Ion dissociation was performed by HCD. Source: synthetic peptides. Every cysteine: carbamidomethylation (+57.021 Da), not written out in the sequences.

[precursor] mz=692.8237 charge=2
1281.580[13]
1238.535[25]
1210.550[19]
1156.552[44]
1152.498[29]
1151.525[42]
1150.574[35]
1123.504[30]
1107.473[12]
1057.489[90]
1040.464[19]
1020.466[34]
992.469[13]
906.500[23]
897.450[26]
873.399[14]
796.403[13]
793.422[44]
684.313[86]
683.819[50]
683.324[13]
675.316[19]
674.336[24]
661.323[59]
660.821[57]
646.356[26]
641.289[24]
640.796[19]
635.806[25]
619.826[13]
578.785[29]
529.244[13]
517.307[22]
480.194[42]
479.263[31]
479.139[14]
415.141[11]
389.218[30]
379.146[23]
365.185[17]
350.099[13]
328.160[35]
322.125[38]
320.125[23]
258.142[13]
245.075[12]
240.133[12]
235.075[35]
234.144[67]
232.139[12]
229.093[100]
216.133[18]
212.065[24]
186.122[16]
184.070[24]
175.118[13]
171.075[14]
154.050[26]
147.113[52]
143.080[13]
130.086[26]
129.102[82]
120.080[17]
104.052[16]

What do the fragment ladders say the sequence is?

The precursor at m/z 692.8237 with charge 2+ has a neutral mass of 1383.633 Da.

The y series goes from the C-terminus, and its starting value is water plus a proton (19.018):
y1 147.113: +128.095 = K
y2 234.144: +87.031 = S
y3 365.185: +131.041 = M
y(n) 796.403: +431.218 = residues not identified by this step
y(n) 897.450: +101.047 = T
y(n) 1057.489: +160.039 = C(+57.02)
y(n) 1156.552: +99.063 = V
Going from the last y ion to the whole peptide (MH+): 228.09 = a gap consistent with M + P, or N + N

Stepping through the b ions from the N-terminus, beginning from a proton (1.007):
b2 229.093: +228.086 = a gap consistent with M + P, or N + N
b3 328.160: +99.067 = V
b(n) 873.399: +545.239 = residues not identified by this step
b(n) 1020.466: +147.067 = F
b(n) 1151.525: +131.059 = M
Between the last b ion and the whole peptide (MH+ - H2O): 215.10 = a gap consistent with N + T, or Q + S

Joining the ladders at b 873.399 and y 796.403: 284.15 = a gap consistent with Q + R

Partial sequence: <228.086>VCT<284.15>FMSK.

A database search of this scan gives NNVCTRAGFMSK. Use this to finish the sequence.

The gap of 228.086 is NN, calculated 228.086.
The gap of 284.15 is RAG, calculated 284.160.
Total: 1383.639 Da calculated, 1383.633 Da from the precursor.

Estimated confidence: 0.99
Annotated peaks: 104.052 = imm(M), 120.080 = imm(F), 129.102 = y1-H2O, 130.086 = y1-NH3, 147.113 = y1, 212.065 = b2-NH3, 216.133 = y2-H2O, 229.093 = b2, 234.144 = y2, 328.160 = b3, 365.185 = y3, 529.244 = y9++, 578.785 = y10++, 635.806 = y11++, 683.819 = p-H2O++, 684.313 = p-NH3++, 796.403 = y7, 873.399 = b8, 897.450 = y8, 992.469 = a9, 1020.466 = b9, 1040.464 = y9-NH3, 1057.489 = y9, 1123.504 = a10, 1151.525 = b10, 1156.552 = y10, 1210.550 = a11, 1238.535 = b11